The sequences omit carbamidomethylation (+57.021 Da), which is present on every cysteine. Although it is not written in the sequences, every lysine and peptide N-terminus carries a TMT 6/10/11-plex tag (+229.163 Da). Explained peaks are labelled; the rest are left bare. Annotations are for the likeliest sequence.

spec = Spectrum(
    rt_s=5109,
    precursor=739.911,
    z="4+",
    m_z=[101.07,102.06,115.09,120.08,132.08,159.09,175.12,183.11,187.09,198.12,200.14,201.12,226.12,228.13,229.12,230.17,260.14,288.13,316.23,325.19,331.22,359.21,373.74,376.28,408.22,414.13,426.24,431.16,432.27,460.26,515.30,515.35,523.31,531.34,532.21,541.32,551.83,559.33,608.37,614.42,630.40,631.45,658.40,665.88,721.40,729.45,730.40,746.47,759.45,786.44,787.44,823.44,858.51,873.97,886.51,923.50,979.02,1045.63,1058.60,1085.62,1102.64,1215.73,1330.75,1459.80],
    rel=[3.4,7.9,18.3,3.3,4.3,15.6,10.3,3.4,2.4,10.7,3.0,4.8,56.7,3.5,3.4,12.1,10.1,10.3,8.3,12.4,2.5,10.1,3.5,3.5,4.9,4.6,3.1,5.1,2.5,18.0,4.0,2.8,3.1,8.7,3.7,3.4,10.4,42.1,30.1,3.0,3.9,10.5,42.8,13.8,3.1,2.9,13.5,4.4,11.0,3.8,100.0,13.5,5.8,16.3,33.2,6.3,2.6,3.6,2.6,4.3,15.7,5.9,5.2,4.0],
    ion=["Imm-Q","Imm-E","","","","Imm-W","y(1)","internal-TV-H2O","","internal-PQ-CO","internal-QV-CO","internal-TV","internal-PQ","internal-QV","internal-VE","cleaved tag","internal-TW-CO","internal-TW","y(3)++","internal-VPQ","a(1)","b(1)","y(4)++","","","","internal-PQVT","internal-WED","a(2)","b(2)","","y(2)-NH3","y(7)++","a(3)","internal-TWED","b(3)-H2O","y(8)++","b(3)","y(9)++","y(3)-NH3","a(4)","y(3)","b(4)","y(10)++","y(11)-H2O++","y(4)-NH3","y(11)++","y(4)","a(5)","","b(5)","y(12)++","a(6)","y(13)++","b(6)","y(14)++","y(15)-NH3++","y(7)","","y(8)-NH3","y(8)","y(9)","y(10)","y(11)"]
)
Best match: ETVVEVPQVTWEDIGGLEDVKR
P(correct): 99%
Lower-ranked matches: none found
PTMs: only the fixed ones
Formula: C126[13C]8H216N30[15N]2O42
Calculated monoisotopic mass: 2955.5959 Da
Intensity explained: 93%
Protein: Transitional endoplasmic reticulum ATPase (Vcp, Q01853)
Protein positions: 466-487
Taxon: Mus musculus
Residues the ladder does not order: P7-Q8, G16-E18, V20-K21

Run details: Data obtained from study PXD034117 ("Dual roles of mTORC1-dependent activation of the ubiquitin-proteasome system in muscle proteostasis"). The biological source of the sample is Mus musculus. The sample: material: skeletal muscle. The enzyme used for digestion was trypsin. Measured on Q Exactive HF.